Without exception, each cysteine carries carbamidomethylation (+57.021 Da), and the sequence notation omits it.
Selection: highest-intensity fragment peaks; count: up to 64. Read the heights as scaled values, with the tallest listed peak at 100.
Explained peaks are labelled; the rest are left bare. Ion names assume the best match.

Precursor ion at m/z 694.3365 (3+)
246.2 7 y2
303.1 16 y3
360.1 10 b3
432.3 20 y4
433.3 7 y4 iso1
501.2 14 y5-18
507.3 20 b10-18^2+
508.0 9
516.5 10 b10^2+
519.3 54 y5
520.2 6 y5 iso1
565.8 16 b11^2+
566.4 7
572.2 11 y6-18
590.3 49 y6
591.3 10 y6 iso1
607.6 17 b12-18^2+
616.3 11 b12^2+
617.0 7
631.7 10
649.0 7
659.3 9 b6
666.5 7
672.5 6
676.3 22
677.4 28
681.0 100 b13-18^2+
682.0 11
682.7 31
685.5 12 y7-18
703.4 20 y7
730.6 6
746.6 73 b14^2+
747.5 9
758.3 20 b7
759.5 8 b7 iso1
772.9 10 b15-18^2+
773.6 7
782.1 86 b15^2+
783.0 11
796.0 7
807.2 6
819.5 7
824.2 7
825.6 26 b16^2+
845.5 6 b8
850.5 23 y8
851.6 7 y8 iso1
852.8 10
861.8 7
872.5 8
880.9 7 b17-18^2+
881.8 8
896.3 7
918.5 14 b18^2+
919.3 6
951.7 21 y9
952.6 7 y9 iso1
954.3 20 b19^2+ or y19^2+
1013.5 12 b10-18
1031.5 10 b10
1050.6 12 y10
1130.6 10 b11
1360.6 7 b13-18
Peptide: [Delta:H(2)C(2)]-FGEPSDVSSVVTFLASEGAR [leaning]

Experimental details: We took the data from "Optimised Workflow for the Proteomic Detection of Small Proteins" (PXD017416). The material is from Bacillus subtilis subsp. subtilis str. 168. The digesting enzyme was trypsin. Ions fragmented via CID. Expect fragment mass errors of up to 0.5 m/z.